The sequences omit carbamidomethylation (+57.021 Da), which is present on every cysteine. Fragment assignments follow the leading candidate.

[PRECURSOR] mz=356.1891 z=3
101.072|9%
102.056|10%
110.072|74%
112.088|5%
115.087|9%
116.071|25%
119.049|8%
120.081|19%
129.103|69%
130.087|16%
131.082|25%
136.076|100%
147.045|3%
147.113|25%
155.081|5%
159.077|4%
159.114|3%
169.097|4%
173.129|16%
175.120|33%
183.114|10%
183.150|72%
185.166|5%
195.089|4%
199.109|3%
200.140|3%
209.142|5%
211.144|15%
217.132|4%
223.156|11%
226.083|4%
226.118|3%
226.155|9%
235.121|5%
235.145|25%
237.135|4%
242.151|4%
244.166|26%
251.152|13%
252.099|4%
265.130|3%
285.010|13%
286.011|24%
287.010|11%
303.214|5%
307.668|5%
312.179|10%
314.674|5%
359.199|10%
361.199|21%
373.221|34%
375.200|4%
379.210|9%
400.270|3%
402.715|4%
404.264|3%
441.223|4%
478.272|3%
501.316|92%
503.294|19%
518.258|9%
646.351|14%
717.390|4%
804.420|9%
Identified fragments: y_1 +K (147.113), y_2 +R (303.214), y_4 +AE (503.294), y_5 +E[Methyl] (646.351), y_6 +A (717.390), y_6^2 (359.199), y_7 +S (804.420), y_7^2 (402.715), y_1-18 (129.103), y_1-17 (130.087), y_5-18^2 (314.674), a_2 (235.145), immonium E (102.056), immonium R-17 (112.088), immonium Y (136.076)
First choice: YVSAE[Methyl]AERK - 75%
Observed mass: 1065.545 Da

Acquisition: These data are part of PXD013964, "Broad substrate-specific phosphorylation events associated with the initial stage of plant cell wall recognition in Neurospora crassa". organism=Neurospora crassa. Peptides were produced with trypsin as the protease. Mass spectrometer used: Q Exactive.